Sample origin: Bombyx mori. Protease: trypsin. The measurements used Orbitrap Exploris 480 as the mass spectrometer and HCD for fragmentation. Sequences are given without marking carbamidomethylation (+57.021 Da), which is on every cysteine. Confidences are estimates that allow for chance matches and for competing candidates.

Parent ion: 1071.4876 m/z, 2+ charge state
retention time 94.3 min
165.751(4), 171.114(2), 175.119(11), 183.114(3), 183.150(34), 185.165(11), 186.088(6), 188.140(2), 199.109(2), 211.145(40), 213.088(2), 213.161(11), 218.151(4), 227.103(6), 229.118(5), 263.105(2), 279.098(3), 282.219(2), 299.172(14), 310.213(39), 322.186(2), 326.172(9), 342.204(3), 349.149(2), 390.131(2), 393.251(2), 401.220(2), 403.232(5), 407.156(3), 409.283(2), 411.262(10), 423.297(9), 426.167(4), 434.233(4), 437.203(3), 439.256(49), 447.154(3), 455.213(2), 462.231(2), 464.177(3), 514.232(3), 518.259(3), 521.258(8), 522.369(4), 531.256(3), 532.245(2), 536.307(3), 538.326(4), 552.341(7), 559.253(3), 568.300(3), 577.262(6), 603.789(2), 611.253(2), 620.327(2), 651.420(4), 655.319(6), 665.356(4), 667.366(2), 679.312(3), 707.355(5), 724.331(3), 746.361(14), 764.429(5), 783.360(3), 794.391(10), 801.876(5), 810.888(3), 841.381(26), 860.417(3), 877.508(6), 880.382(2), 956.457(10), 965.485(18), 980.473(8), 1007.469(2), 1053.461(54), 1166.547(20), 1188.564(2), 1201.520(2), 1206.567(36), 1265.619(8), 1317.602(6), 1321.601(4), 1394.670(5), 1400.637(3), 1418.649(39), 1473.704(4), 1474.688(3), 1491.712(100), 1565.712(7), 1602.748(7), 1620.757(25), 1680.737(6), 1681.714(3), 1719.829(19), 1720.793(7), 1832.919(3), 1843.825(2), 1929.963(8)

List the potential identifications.
LGQYDFPDPEWSSVSSEAK
Probability: 99%

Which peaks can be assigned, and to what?
218.151 (y2), 434.233 (y4), 521.258 (y5), 620.327 (y6), 707.355 (y7), 794.391 (y8), 980.473 (y9), 1206.567 (y11), 603.789 (y11^2+), 1321.601 (y12), 1418.649 (y13), 1565.712 (y14), 783.360 (y14^2+), 1680.737 (y15), 1843.825 (y16), 171.114 (b2), 299.172 (b3), 462.231 (b4), 577.262 (b5), 724.331 (b6), 1188.564 (y11-H2O), 1400.637 (y13-H2O), 559.253 (b5-H2O)
Apparently also in the isolation window: IVPIVEPEVLPDGEHDLDR [z=2] - 175.119 (y1), 213.161 (b2), 310.213 (b3), 403.232 (y3), 423.297 (b4), 518.259 (y4), 522.369 (b5), 655.319 (y5), 841.381 (y7), 877.508 (b8), 1053.461 (y9), 1166.547 (y10), 1265.619 (y11), 1491.712 (y13), 1620.757 (y14), 1719.829 (y15), 1832.919 (y16), 1929.963 (y17)